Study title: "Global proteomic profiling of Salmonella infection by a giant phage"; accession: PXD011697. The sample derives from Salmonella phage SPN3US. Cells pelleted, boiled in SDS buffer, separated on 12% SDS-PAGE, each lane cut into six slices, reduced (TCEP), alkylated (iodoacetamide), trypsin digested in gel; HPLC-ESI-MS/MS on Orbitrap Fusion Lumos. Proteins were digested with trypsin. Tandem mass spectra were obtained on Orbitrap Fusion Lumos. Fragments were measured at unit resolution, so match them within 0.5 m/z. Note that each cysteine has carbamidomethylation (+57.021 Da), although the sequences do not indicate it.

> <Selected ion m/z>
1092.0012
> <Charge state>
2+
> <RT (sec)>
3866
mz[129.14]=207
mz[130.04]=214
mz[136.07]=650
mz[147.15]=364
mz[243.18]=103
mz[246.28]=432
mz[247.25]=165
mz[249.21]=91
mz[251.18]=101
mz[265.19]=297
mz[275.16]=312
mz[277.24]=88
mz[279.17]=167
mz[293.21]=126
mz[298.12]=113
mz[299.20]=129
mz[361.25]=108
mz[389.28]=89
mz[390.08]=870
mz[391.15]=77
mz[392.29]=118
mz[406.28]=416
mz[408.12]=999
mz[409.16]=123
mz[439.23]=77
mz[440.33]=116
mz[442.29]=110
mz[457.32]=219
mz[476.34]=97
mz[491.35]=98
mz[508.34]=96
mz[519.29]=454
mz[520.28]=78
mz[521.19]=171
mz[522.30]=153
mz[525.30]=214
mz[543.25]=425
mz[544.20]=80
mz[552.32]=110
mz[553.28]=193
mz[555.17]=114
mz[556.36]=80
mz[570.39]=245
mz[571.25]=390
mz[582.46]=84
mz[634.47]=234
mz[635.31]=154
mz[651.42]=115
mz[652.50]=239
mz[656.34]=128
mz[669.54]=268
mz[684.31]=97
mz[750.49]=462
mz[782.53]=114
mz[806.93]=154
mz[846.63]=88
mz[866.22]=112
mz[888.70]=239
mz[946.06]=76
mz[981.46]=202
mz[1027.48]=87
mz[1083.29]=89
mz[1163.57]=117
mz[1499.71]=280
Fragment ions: b3 at 408.12 | b3-H2O at 390.08 | imm Y at 136.07 | y13++ at 750.49 | y4 at 519.29 | y2 at 246.28 | a4 at 543.25 | y3 at 406.28 | b4 at 571.25 | y1 at 147.15 | b2-H2O at 275.16 | a2 at 265.19 | y13 at 1499.71 | b11++ at 669.54 | y15++ at 888.70 | y5 at 634.47 | y1-NH3 at 130.04 | y1-H2O at 129.14 | b8 at 981.46 | b4-H2O at 553.28 | y14++ at 806.93 | a5 at 656.34 | b2 at 293.21 | b3 isotope at 409.16 | b5 at 684.31 | precursor-H2O++ at 1083.29 | y3-NH3 at 389.28 | y17++ at 1027.48 | y4 isotope at 520.28 | y16++ at 946.06
Rank 1: EYDYLPEAAREPDDLCVK 99%
Modifications: only the fixed ones | Formula: C95H143N23O34S | Error: -0.5 ppm | Intensity explained: 68% | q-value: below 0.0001 | Precursor neutral mass: 2181.988 Da